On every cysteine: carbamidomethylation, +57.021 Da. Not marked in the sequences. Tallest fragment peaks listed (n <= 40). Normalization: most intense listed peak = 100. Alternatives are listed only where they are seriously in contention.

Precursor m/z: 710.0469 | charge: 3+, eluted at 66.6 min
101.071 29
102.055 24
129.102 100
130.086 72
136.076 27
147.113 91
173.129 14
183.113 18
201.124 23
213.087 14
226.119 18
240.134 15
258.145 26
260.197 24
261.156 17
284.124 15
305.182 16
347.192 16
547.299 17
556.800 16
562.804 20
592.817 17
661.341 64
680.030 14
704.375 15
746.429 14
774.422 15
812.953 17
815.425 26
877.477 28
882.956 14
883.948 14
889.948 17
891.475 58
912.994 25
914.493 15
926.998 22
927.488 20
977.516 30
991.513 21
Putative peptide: RIYNNIPANLRQQAEAEK, probability 90%
Modifications: none
Molecular formula: C91H150N30O29
Precursor mass error: +0.2 ppm
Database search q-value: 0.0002
Protein: ATP-dependent clpX-like chaperone, mitochondrial (Clpx, Q9JHS4)
Observed mass: 2127.119 Da
Order not fixed by the main ion series: R1-N4, P7-E15
Peak identities: [(101.071, "Q immonium"), (102.055, "E immonium"), (129.102, "y1-H2O"), (130.086, "y1-NH3"), (136.076, "Y immonium"), (147.113, "y1"), (258.145, "y2-H2O"), (347.192, "y3"), (547.299, "b4"), (661.341, "b5"), (704.375, "precursor-NH3 3+"), (746.429, "a6"), (774.422, "b6"), (882.956, "b15-NH3 2+"), (891.475, "b15 2+"), (926.998, "b16 2+"), (977.516, "y17-H2O 2+"), (991.513, "b17 2+")]

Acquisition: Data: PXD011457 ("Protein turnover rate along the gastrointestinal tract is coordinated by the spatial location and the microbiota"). The biological material was derived from Mus musculus. Conditions of this sample: fraction: SAX fraction pH 11. Cleaved with trypsin. Fragmentation method: HCD.